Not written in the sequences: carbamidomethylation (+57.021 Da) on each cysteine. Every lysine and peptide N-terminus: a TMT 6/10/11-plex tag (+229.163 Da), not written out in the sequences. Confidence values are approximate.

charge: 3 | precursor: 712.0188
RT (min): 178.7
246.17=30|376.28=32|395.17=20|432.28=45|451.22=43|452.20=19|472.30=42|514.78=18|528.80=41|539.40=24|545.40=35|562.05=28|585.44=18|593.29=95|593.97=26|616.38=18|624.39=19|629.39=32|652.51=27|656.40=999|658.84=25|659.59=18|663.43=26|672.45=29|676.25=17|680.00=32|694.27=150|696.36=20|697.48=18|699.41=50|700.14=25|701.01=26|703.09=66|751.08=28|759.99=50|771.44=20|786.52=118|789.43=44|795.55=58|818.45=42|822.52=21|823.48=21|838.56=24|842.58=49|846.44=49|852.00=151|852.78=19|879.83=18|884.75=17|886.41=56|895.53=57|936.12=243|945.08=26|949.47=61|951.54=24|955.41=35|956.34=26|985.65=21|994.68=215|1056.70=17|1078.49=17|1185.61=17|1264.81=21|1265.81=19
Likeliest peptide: AQEACGPLEMDSALSVVQ
Certainty: high, 90%
PTMs: only the fixed ones
Chemical formula: C86[13C]4H149N22[15N]O32S2
Intensity explained: 41%
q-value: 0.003
Source protein: Talin-1 (TLN1, Q9Y490)
Position in protein: 1041-1058
Species: Homo sapiens
Observed mass: 2133.035 Da
Ions assigned:
246.17  y2
432.28  y4
545.40  y5
616.38  y6
818.45  y8
949.47  y9
1078.49  y10
629.39  b4
789.43  b5
846.44  b6
1185.61  b9
593.29  b9++
658.84  b10++
759.99  b12++
795.55  b13++
852.00  b14++
895.53  b15++
945.08  b16++
994.68  b17++
771.44  b5-H2O
786.52  b13-H2O++
886.41  b15-H2O++
936.12  b16-H2O++
985.65  b17-H2O++

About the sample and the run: The origin of the sample is Homo sapiens. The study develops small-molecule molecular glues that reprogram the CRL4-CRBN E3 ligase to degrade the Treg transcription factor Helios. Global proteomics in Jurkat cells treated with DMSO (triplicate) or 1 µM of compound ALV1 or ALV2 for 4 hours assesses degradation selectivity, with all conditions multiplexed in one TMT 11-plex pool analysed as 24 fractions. Protein cleavage by trypsin. Instrument = Orbitrap Fusion Lumos; fragmentation = CID. MS2 resolution: low (0.5 m/z tolerance).